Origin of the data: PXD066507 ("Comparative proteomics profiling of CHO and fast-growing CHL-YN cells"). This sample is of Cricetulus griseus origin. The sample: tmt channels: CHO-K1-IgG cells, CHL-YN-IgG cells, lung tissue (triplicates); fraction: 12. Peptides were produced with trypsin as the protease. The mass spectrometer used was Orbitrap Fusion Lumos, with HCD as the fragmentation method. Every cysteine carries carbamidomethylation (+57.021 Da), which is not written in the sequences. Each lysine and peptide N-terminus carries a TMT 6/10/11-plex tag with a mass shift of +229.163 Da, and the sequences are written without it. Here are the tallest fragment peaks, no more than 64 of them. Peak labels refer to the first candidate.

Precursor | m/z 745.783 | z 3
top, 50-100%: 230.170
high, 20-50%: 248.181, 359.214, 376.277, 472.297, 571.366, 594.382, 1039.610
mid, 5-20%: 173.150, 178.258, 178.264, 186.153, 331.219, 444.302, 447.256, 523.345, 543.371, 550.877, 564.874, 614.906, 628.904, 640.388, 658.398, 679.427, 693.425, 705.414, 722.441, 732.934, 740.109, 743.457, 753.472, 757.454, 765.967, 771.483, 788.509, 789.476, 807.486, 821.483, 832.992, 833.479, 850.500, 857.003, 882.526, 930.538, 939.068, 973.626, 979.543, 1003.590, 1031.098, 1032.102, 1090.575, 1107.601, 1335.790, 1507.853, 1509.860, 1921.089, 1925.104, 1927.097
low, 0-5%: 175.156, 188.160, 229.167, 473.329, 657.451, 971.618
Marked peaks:
- y(1) +K, 376.277
- y(2) +F, 523.345
- y(3) +A, 594.382
- y(4) +Q, 722.441
- y(5) +Q, 850.500
- y(6) +E, 979.543
- y(7) +Q, 1107.601
- y(8)(2+) +K, 732.934
- y(9)(2+) +L, 789.476
- y(10)(2+) +S, 832.992
- y(11)(2+) +V, 882.526
- y(12)(2+) +L, 939.068
- b(1) +E, 359.214
- b(2) +L, 472.297
- b(3) +V, 571.366
- b(4) +S, 658.398
- b(5) +L, 771.483
- b(6)(2+) +K, 564.874
- b(7)(2+) +Q, 628.904
- b(8)(2+) +E, 693.425
- b(9)(2+) +Q, 757.454
- b(10)(2+) +Q, 821.483
- b(11)(2+) +A, 857.003
- b(12)(2+) +F, 930.538
- y(4)-17, 705.414
- y(5)-17, 833.479
- y(7)-17, 1090.575
- b(4)-18, 640.388
- b(5)-18, 753.472
- a(1), 331.219
- a(2), 444.302
- a(3), 543.371
- precursor-17(3+), 740.109
- VSLK internal, 657.451
- intact tag, 230.170
Best hit: ELVSLKQEQQAFK
Confidence: confident, 99%
Lower-ranked matches: -
PTMs: only the fixed ones; Formula: C93[13C]12H174N21[15N]3O28; Explained intensity: 70%; Bond coverage: 12 of 12; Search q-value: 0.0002; Order taken from the database: none